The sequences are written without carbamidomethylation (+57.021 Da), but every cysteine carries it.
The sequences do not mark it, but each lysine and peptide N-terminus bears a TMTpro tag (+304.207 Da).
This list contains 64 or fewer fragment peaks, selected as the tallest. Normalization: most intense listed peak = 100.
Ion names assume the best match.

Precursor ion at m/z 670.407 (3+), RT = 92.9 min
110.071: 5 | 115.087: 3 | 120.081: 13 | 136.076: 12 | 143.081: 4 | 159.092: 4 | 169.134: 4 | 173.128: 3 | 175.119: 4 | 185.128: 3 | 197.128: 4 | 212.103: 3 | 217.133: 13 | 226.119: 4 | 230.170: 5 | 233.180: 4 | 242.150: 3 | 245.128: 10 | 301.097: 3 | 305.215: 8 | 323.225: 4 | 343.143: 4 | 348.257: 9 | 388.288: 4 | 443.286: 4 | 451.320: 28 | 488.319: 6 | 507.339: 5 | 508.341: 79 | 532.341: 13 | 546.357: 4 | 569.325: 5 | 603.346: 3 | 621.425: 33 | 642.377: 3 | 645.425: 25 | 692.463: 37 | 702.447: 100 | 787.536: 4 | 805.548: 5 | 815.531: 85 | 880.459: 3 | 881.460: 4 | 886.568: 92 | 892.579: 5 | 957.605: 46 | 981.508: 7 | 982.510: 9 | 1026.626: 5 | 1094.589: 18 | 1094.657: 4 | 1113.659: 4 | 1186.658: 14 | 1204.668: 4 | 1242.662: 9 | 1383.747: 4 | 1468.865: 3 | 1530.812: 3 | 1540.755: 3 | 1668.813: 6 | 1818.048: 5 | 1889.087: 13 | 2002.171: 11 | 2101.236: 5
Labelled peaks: {"451.320": "y(1) +K", "508.341": "y(2) +G", "621.425": "y(3) +L", "692.463": "y(4) +A", "805.548": "y(5) +I", "892.579": "y(6) +S", "532.341": "b(3) +GGL", "645.425": "b(4) +I", "702.447": "b(5) +G", "815.531": "b(6) +L", "886.568": "b(7) +A", "957.605": "b(8) +A", "1204.668": "b(10) +CS", "1186.658": "b(10)-H2O", "787.536": "a(6)", "115.087": "AA-CO internal", "143.081": "AA internal", "185.128": "LA internal", "242.150": "GLA internal", "305.215": "intact tag"}
Rank 1: GGLIGLAACSIALGK
ID confidence: 99%
Chemical formula: C77[13C]14H159N19[15N]4O24S; Calculated mass: 2008.2000 Da; Share of listed intensity explained: 70%; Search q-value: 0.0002; Species: Rattus norvegicus; Measured neutral mass: 2008.199 Da

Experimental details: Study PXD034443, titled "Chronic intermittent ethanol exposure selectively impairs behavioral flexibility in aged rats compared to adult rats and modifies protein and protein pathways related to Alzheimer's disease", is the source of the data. The sample was taken from Rattus norvegicus. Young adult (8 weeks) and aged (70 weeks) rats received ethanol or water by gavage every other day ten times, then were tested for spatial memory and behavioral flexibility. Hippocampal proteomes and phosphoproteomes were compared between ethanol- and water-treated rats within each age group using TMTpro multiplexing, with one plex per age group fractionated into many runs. Experimental condition: material: hippocampus; time: aged (70 weeks old at start); tmt mix: ethanol gavage and water gavage rats; fraction: 1. Digestion protease: trypsin. For these measurements the instrument was Q Exactive HF.